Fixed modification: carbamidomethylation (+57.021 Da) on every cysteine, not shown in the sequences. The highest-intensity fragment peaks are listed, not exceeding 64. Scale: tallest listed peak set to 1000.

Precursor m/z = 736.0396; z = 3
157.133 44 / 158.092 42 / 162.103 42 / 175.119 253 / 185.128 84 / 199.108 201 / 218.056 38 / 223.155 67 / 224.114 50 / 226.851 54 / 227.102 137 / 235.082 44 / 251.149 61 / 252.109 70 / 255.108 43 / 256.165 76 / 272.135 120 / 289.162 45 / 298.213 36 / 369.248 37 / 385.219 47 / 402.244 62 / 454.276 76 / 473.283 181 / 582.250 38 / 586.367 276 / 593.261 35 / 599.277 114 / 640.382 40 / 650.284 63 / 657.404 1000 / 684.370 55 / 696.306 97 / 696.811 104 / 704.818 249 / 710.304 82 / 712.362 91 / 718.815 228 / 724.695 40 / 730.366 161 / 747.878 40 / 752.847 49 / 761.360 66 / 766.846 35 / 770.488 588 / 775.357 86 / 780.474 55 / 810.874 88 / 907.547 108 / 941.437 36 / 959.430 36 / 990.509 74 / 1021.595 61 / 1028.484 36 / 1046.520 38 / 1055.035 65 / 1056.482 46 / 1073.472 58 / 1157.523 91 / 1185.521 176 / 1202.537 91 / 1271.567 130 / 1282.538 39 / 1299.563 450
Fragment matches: int LA-CO = 157.133; y1-NH3 = 158.092; y1 = 175.119; int LA = 185.128; a2 = 199.108; int HL-CO = 223.155; int NH-CO = 224.114; b2 = 227.102; int HL = 251.149; int NH = 252.109; int ALA = 256.165; y2-NH3 = 272.135; y2 = 289.162; int LAL = 298.213; int LALA = 369.248; y3-NH3 = 385.219; y3 = 402.244; y8++ = 454.276; y4 = 473.283; b5-NH3 = 582.250; y5 = 586.367; b10++ = 593.261; b5 = 599.277; y6-NH3 = 640.382; b11++ = 650.284; y6 = 657.404; a6 = 684.370; b12-NH3++ = 710.304; b6 = 712.362; b12++ = 718.815; precursor-NH3+++ = 730.366; y13++ = 747.878; b13-NH3++ = 766.846; y7 = 770.488; b13++ = 775.357; b14++ = 810.874; y8 = 907.547; y17++ = 990.509; y9 = 1021.595; a9 = 1028.484; y18-NH3++ = 1046.520; y18++ = 1055.035; b9 = 1056.482; a10 = 1157.523; b10 = 1185.521; a11 = 1271.567; b11-NH3 = 1282.538; b11 = 1299.563
Putative peptide: PESERLPCSENHLALALNR
Chance of being right: 0.99
Theoretical neutral mass: 2205.0960 Da
Intensity explained: 85%
Backbone bonds with an ion: 14 of 18
Species: Equus caballus
Cleavage: one end was not made by the enzyme

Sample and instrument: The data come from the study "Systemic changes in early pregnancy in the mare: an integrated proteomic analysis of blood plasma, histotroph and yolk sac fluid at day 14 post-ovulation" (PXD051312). The biological material was derived from Equus caballus. The study examines systemic proteome changes in early equine pregnancy by comparing blood plasma from pregnant and non-pregnant Thoroughbred mares at day 14 after ovulation. Plasma results were aligned with proteomes of uterine fluid (histotroph) and conceptus yolk sac fluid from 14-day pregnant mares. Sample details: health: non-pregnant; time: day 14 post-ovulation. Cleavage enzyme: trypsin. Method used for fragmentation: HCD.